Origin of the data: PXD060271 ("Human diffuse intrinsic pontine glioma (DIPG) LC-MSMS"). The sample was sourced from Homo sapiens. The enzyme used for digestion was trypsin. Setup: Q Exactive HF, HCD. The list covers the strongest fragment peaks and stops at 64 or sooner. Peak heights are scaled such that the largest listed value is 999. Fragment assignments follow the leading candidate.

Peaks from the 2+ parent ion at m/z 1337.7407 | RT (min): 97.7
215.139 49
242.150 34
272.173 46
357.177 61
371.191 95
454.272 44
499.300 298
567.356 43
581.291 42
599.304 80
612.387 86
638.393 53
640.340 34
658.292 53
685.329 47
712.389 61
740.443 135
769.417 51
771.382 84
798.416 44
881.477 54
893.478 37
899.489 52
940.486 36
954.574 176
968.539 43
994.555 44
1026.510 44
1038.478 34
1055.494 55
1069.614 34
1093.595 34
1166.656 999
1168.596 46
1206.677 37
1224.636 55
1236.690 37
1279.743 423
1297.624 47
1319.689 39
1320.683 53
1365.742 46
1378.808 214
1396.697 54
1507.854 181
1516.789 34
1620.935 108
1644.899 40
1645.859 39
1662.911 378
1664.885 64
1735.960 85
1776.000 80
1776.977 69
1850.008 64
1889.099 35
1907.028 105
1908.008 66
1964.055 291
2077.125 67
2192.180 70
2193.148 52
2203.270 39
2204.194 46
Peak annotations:
215.139 b2
454.272 b5-H2O
640.340 b7-H2O
881.477 b9-H2O
899.489 b9
968.539 y8-H2O
994.555 b10-H2O
1093.595 y19-NH3 2+
1236.690 y10
1365.742 y11
1644.899 y14-H2O
1662.911 y14
1776.000 y15
1889.099 y16
Possible peptides:
1. TISAVGEQLLPTVEHLQLELDQLK: highly likely
Molecular formula: C119H200N30O39
Theoretical neutral mass: 2673.4589 Da
Backbone bonds with an ion: 6 of 23
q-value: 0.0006
Protein: SUN domain-containing protein 1 (SUN1, O94901)
Precursor neutral mass: 2673.467 Da